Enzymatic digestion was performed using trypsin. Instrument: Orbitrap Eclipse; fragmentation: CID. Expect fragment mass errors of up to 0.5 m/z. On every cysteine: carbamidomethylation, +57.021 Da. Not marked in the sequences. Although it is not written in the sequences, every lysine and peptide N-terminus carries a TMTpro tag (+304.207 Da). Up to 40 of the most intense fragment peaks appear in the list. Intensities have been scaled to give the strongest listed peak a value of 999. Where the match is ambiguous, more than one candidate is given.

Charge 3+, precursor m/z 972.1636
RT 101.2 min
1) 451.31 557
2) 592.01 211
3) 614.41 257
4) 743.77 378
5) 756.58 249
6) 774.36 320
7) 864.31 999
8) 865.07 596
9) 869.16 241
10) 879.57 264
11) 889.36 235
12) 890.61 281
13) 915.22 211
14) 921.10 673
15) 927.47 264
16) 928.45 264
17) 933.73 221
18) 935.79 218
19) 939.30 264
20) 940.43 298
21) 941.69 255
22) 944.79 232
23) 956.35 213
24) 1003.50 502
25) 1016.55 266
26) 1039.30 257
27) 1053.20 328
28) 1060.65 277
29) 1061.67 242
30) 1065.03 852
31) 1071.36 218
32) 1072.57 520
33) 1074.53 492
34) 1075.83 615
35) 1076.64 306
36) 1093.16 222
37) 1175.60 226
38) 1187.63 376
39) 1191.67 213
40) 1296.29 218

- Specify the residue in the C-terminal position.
  Lysine [K].

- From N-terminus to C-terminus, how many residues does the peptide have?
  The peptide has 20 residues.

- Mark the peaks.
  451.31 -> y1 +K; 614.41 -> y2 +Y; 774.36 -> y3 +C; 889.36 -> y4 +D; 1003.50 -> y5 +N; 1074.53 -> y6 +A; 1187.63 -> y7 +I; 1053.20 -> y15++; 1175.60 -> y18++ +TSG; 939.30 -> b6; 743.77 -> b11++; 864.31 -> b13++ +QL; 921.10 -> b14++ +I; 1071.36 -> b17++ +AND

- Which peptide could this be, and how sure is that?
  METSGESFSLLQLIANDCYK (firm)